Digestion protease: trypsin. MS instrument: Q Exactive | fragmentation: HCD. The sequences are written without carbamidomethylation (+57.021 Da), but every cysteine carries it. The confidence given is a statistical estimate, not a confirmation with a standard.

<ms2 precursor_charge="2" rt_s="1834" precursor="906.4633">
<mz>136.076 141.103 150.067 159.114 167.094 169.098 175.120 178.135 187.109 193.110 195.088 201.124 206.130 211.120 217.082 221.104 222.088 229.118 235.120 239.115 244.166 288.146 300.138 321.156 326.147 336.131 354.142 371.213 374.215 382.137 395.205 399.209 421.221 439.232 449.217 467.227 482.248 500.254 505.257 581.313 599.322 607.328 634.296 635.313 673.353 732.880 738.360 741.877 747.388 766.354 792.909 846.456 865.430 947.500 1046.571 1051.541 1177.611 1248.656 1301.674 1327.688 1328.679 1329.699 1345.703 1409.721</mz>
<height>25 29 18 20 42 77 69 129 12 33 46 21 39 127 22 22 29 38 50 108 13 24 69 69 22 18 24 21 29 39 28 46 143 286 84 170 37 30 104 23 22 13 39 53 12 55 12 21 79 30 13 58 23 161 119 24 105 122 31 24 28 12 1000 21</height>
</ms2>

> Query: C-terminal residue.
R = arginine.

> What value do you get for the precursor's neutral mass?
The value is 1810.912 Da, the product of (m/z − 1.00728) and 2.

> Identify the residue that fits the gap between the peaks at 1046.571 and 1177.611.
The step is 131.040; methionine (M) has residue mass 131.040 and matches it.

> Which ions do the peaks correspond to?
{"y1": 175.12, "y4": 374.22, "y5": 505.26, "y6": 634.30, "y7": 747.39, "y8": 846.46, "y9": 947.50, "y10": 1046.57, "y11": 1177.61, "y12": 1248.66, "y13": 1345.70, "y13 2+": 673.35, "y14 2+": 741.88, "b2": 229.12, "b4": 467.23, "b6": 635.31, "b7": 766.35, "b8": 865.43, "y13-H2O": 1327.69, "y13-NH3": 1328.68, "y14-H2O 2+": 732.88, "b4-H2O": 449.22, "a2": 201.12, "a4": 439.23, "a7": 738.36, "PA-CO internal": 141.10, "PA internal": 169.10, "TH-CO internal": 211.12, "DT internal": 217.08, "TH-H2O internal": 221.10, "HP internal": 235.12, "TH internal": 239.12, "PAM internal": 300.14, "DTH-H2O internal": 336.13, "DTH internal": 354.14, "PAMV internal": 399.21, "PAMVT internal": 500.25, "PAMVTV internal": 599.32}

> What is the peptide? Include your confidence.
LDTHPAMVTVLEMGAAR
Certainty: firm, 99%
Runners-up: -

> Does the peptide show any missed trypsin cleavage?
It has none.

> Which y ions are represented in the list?
y1, y4, y5, y6, y7, y8, y9, y10, y11, y12, y13 and y14.